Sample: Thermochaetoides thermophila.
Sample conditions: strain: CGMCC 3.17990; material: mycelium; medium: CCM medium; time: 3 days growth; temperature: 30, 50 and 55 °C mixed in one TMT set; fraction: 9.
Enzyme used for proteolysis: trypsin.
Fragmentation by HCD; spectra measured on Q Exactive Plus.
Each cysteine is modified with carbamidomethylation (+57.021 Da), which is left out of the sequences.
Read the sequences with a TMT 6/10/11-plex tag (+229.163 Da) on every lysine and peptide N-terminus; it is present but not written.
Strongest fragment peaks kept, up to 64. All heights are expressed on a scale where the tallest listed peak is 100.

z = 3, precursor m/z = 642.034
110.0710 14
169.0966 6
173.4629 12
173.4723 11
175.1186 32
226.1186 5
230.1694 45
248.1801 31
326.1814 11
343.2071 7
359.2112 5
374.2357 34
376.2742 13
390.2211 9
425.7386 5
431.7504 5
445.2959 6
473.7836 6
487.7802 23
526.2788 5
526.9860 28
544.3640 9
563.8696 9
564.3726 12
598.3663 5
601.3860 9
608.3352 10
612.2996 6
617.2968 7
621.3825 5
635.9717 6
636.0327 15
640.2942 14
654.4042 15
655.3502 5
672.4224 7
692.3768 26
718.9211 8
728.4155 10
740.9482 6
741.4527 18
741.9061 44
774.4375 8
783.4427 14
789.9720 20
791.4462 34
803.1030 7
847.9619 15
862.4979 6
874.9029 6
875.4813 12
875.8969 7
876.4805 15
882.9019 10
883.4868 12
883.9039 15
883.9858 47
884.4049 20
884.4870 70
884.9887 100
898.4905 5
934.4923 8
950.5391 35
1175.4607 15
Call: EEEKPSGPAVVPAR
Estimated confidence: confident
Chemical formula: C79[13C]8H144N20[15N]2O26
Bond coverage: 9 of 13
Protein match: Altered inheritance of mitochondria protein 21 (CTHT_0042770, G0SAM1)
Location: 544-557
Protein's organism: Chaetomium thermophilum
Observed mass: 1923.080 Da
Ions assigned:
| m/z | ion |
|---|---|
| 175.1186 | y1 |
| 226.1186 | int(GPA) |
| 230.1694 | tag ion |
| 326.1814 | y3-NH3 |
| 343.2071 | y3 |
| 359.2112 | b1 |
| 487.7802 | b4^2+ |
| 608.3352 | b7^2+ |
| 617.2968 | b3 |
| 636.0327 | p-H2O^3+ |
| 654.4042 | y11^2+ |
| 692.3768 | b9^2+ |
| 718.9211 | y12^2+ |
| 741.9061 | b10^2+ |
| 774.4375 | y13-H2O^2+ |
| 783.4427 | y13^2+ |
| 791.4462 | b11^2+ |
| 875.4813 | b13^2+ |
| 950.5391 | y10 |